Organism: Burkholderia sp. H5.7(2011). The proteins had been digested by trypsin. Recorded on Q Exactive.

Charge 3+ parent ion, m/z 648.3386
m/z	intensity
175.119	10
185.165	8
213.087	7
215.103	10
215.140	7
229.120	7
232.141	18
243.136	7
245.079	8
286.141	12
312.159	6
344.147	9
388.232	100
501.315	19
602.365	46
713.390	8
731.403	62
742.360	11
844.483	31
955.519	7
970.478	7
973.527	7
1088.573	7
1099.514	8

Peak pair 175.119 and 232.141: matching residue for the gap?
Taking the difference yields 57.022, in agreement with glycine (G), residue mass 57.021.

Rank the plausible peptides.
#1 VDALDDLLDEIETLGVGR (confidence 99%)

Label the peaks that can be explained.
388.23 y4, 731.40 y7, 602.37 y6, 844.48 y8, 501.32 y5, 232.14 y2, 286.14 b3, 742.36 b7, 175.12 y1, 215.10 b2, 344.15 LDD internal, 1099.51 b10, 713.39 y7-18, 245.08 DE internal, 970.48 b9, 215.14 TL internal, 973.53 y9, 1088.57 y10, 229.12 LD internal, 955.52 y9-18, 243.14 EI internal